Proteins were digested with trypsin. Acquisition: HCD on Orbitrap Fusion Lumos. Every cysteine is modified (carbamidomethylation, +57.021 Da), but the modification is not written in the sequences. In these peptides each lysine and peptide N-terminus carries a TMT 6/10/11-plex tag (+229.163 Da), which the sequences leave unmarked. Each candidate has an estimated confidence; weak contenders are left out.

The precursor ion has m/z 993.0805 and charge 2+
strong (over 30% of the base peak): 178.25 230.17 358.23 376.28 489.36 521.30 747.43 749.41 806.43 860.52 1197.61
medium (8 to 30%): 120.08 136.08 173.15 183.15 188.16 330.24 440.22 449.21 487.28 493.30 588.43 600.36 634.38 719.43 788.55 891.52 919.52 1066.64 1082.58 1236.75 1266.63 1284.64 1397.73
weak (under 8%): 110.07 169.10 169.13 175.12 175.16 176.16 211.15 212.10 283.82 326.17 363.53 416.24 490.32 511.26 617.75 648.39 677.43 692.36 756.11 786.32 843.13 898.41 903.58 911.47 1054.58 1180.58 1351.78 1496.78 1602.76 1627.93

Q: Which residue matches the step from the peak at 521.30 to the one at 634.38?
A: Gap: 113.08 | Match: leucine or isoleucine (L/I) | Residue mass: 113.08

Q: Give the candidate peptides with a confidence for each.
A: QYLDGLYDSIVLK
Conf.: very strong, 99%

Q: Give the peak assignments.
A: 136.08 is Y immonium, 230.17 is whole tag, 330.24 is a1, 358.23 is b1, 376.28 is y1, 449.21 is internal YLDG, 489.36 is y2, 493.30 is a2, 521.30 is b2, 588.43 is y3, 634.38 is b3, 749.41 is b4, 788.55 is y5, 806.43 is b5, 891.52 is a6, 903.58 is y6, 919.52 is b6, 1054.58 is a7, 1066.64 is y7, 1082.58 is b7, 1180.58 is b8-NH3, 1197.61 is b8, 1236.75 is y9, 1266.63 is b9-H2O, 1284.64 is b9, 1351.78 is y10, 1397.73 is b10, 1496.78 is b11, 1627.93 is y12

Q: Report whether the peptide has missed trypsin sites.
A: None.

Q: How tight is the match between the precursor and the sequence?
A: The error is +8.9 ppm, given a calculated m/z of 993.0716.